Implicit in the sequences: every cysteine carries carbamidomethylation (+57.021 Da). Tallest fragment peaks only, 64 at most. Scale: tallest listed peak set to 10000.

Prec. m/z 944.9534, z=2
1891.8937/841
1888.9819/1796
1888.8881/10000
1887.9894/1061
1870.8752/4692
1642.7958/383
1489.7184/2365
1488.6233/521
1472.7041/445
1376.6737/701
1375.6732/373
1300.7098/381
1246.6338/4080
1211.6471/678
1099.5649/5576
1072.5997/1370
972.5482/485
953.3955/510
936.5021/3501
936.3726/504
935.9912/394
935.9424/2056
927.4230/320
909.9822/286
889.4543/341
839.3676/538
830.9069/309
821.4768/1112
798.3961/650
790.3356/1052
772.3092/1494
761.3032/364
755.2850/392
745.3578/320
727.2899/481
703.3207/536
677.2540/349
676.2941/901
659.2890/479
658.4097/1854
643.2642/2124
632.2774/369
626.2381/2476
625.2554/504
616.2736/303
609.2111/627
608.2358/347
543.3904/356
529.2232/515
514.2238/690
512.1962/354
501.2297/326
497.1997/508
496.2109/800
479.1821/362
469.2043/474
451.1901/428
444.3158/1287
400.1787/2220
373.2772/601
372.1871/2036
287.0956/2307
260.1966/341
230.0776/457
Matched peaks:
- 230.0776: b2
- 260.1966: y2
- 287.0956: b3
- 372.1871: a4
- 373.2772: y3
- 400.1787: b4
- 444.3158: y4
- 496.2109: b5-H2O
- 497.1997: b5-NH3
- 514.2238: b5
- 543.3904: y5
- 625.2554: b6-H2O
- 626.2381: b6-NH3
- 643.2642: b6
- 658.4097: y6
- 745.3578: y12(2+)
- 790.3356: b7
- 821.4768: y7
- 935.9424: precursor-H2O(2+)
- 936.3726: b8-NH3
- 936.5021: y8
- 953.3955: b8
- 1099.5649: y9
- 1246.6338: y10
- 1375.6732: y11
- 1472.7041: y12-NH3
- 1489.7184: y12
- 1642.7958: y14-NH3
- 1888.8881: precursor
Match: NDGINEFYDYDVALIK - 0.99
Elemental formula: C86H125N19O29; Calculated monoisotopic mass: 1887.8891 Da; Error: +1.7 ppm; Share of listed intensity explained: 68%; Cleavages seen: 13 of 15

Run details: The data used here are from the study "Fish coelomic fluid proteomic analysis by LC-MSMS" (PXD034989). Digestion of the proteins employed trypsin. Instrument | timsTOF Pro.